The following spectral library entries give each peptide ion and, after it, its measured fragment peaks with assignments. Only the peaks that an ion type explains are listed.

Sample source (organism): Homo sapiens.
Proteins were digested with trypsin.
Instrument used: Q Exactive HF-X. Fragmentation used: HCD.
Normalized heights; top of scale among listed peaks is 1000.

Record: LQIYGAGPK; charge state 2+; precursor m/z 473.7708
70.066 ... 153 "immonium P"
84.045 ... 39 "immonium Q-17"
84.081 ... 131 "immonium K-17"
86.097 ... 1000 "immonium L/I"
101.071 ... 41 "immonium Q"
129.102 ... 247 "y1-18"
130.086 ... 64 "y1-17"
136.076 ... 165 "immonium Y"
147.113 ... 153 "y1"
225.123 ... 54 "b2-17"
242.149 ... 136 "b2"
244.166 ... 30 "y2"
301.186 ... 42 "y3"
429.248 ... 37 "y5"
592.304 ... 96 "y6"
705.390 ... 164 "y7"
816.423 ... 39 "y8-17"
Confidence: almost certain, 99%

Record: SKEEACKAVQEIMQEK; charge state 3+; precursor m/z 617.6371
129.102 ... 1000 "y1-18"
130.087 ... 90 "y1-17"
147.113 ... 139 "y1"
198.123 ... 53 "b2-18"
216.134 ... 207 "b2"
258.144 ... 66 "y2-18"
276.154 ... 56 "y2"
345.175 ... 68 "b3"
535.253 ... 109 "y4"
588.623 ... 48 "y15(3+)"
588.959 ... 63 "y15(3+) iso1"
611.965 ... 52 "parent-17(3+)"
648.347 ... 73 "y5"
753.865 ... 99 "y13(2+)"
809.386 ... 78 "y14-18(2+)"
818.386 ... 254 "y14(2+)"
847.411 ... 63 "b8"
888.409 ... 51 "y7-17"
905.443 ... 119 "y7"
1004.510 ... 75 "y8"
1075.540 ... 71 "y9"
Confidence: almost certain, 99%